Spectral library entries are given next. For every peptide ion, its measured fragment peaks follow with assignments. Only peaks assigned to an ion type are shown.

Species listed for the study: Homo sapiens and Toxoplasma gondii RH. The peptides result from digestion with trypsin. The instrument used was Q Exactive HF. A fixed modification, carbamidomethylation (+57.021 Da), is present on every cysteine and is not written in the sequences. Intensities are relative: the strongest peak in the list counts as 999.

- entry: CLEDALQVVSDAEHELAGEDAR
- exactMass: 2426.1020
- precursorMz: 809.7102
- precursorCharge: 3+
m/z	norm. int.	Ion
110.072	12	immonium H
133.043	10	a1
175.120	30	y1
242.150	33	int(LQ)
243.133	13	int(LE)
246.127	203	a2
246.156	104	y2
274.123	56	b2
300.156	15	int(DAL)
313.188	22	int(ALQ)
316.115	33	int(EDA)
341.219	18	int(LQV)
361.183	22	y3
403.165	62	b3
412.255	15	int(ALQV)
428.213	38	int(DALQ)
499.237	49	y9^2+
518.191	44	b4
547.243	55	y5
589.233	40	b5
618.285	160	y6
700.311	213	y13^2+
731.371	263	y7
749.842	280	y14^2+
799.375	231	y15^2+
854.391	269	y16-H2O^2+
860.410	273	y8
863.403	142	y16^2+
919.949	122	y17^2+
997.466	583	y9
1077.511	123	y20^2+
1097.530	76	b10-H2O
1126.506	249	y10
1197.542	314	y11
1312.578	244	y12
1399.608	999	y13
1498.669	993	y14
1597.739	421	y15
Chance of being right: 99%